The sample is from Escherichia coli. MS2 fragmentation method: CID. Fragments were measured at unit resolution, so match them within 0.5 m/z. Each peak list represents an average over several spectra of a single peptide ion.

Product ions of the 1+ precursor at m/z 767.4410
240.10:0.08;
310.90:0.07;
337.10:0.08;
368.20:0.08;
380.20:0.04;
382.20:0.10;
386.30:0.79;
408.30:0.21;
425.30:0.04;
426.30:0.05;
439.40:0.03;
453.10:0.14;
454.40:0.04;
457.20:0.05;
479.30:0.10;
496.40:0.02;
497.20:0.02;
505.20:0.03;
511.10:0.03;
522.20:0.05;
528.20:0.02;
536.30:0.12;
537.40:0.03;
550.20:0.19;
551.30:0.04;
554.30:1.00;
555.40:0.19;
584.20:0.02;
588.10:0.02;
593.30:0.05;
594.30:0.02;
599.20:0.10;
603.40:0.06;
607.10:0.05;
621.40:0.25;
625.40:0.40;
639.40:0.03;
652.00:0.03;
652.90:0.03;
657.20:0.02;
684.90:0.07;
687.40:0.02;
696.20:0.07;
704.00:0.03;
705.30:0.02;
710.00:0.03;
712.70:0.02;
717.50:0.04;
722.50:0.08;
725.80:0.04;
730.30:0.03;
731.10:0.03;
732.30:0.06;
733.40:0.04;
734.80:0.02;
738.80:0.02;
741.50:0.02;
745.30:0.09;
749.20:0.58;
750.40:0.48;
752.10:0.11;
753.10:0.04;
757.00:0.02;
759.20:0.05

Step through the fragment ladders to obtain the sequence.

Neutral mass 766.434 Da (precursor m/z 767.4410, 1+).

y ions, from the C-terminus, starting at water plus a proton (19.018):
y(n) 386.30: +367.28 = a stretch that the mass alone does not identify
y(n) 554.30: +168.00 = possibly A + P
y(n) 625.40: +71.10 = A
Step from the last y ion to MH+: 142.04 = maybe A + A

b-ion ladder, read starting at the N-terminus, from a single proton (1.007):
b(n) 382.20: +381.19 = a stretch that the mass alone does not identify
b(n) 479.30: +97.10 = P
b(n) 550.20: +70.90 = A
b(n) 621.40: +71.20 = A
Mass difference, last b ion to MH+ minus H2O: 128.03 = K/Q

That gives [gap 142.04]A[gap 168.00]PAA(K/Q); these steps do not settle the rest.

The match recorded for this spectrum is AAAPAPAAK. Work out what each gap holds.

Gap 142.04 -> AA (142.074)
Gap 168.00 -> PA (168.090)
The whole peptide comes to 766.434 Da, against 766.434 measured.

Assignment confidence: high
Peak annotations: b5 382.20, y4 386.30, b6 479.30, b7 550.20, b7 iso1 551.30, y6 554.30, y6 iso1 555.40, b8 621.40, y7 625.40, precursor-H2O 749.20